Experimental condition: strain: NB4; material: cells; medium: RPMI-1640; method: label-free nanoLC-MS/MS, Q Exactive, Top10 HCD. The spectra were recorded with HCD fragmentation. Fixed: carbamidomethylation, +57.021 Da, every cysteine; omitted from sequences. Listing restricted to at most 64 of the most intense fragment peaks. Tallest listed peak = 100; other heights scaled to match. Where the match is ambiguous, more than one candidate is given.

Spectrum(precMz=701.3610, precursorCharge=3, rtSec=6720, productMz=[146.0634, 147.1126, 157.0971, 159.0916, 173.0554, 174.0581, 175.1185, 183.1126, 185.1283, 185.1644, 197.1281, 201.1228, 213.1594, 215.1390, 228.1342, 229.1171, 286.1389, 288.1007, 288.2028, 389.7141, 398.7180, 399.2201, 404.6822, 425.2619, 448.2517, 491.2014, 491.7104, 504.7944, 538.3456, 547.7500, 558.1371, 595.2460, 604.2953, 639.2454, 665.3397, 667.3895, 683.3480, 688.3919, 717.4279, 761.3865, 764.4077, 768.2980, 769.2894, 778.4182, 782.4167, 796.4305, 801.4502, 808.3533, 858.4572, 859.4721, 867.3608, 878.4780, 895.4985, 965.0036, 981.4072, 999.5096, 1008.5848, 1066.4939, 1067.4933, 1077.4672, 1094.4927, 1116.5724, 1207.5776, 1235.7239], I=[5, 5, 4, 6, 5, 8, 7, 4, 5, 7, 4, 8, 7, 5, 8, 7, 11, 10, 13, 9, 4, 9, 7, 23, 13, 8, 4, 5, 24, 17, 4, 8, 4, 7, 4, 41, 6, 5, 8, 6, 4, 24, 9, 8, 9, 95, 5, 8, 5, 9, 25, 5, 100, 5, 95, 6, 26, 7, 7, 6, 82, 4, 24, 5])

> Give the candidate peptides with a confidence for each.
#1 [Acetyl]-MNVDHEVNLLVEEIHRL (0.99)

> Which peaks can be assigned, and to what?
[(146.0634, "a1"), (174.0581, "b1"), (185.1644, "int. LV-CO"), (201.1228, "int. EV-CO"), (213.1594, "int. LV"), (228.1342, "int. NL"), (229.1171, "int. EV"), (288.1007, "b2"), (288.2028, "y2"), (389.7141, "y6-H2O(2+)"), (398.7180, "y6(2+)"), (425.2619, "y3"), (448.2517, "y7(2+)"), (504.7944, "y8(2+)"), (538.3456, "y4"), (547.7500, "b9(2+)"), (604.2953, "b10(2+)"), (667.3895, "y5"), (768.2980, "b6"), (778.4182, "y6-H2O"), (796.4305, "y6"), (858.4572, "y14(2+)"), (867.3608, "b7"), (878.4780, "y7-NH3"), (895.4985, "y7"), (965.0036, "y16(2+)"), (981.4072, "b8"), (1008.5848, "y8"), (1066.4939, "a9"), (1067.4933, "a9+i"), (1077.4672, "b9-NH3"), (1094.4927, "b9"), (1207.5776, "b10")]